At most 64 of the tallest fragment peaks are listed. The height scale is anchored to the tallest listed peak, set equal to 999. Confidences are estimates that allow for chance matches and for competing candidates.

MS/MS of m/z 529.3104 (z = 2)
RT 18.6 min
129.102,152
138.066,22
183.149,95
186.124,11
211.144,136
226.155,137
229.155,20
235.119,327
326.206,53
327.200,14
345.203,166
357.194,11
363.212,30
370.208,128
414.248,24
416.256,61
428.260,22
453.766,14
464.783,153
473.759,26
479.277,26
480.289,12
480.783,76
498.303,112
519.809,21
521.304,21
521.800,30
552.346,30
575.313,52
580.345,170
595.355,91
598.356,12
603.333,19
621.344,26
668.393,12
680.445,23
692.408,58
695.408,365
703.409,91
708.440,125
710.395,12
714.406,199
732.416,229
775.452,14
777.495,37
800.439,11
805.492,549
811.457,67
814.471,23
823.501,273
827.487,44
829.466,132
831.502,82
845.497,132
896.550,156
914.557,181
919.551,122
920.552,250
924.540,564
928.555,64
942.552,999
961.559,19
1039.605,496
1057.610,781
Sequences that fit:
  HPKPSGKPLP - 0.99
Modified residues: none
Calculated monoisotopic mass: 1056.6080 Da
Error: -1.7 ppm
Backbone bonds with an ion: 7 of 9
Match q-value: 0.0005
Protein: Protein DEK (DEK, P35659)
Location: 185-194
Organism: Homo sapiens
Precursor neutral mass: 1056.606 Da
Order not fixed by the main ion series: S5-K7
Annotated peaks:
b9 942.552
p 1057.610
b9-H2O 924.540
y8-H2O 805.492
y7 695.408
b2 235.119
y8 823.501
y9 920.552
b7 732.416
b7-H2O 714.406
a9 914.557
y6-H2O 580.345
b3-H2O 345.203
PK internal 226.155
y2-H2O 211.144
b8 829.466
KPSG internal 370.208
PKPSGK internal 595.355
b8-H2O 811.457
y3 326.206
b3 363.212
y2 229.155
y6 598.356
GK internal 186.124
Likely interfering peptide: MPKKDARTL (2+), giving b3 357.194, y5 575.313, y6 703.409, y7 831.502, y8 928.555

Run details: Organism: Homo sapiens. Recorded for this sample: strain: C1R.B*07:02; material: B-lymphoblastoid cells; genotype: transfected with HLA-B*07:02; treatment: uninfected; extract: HLA class I peptides immunopurified with W6/32 antibody; fraction: pool 7. The samples were not digested with a protease. Recorded on Q Exactive.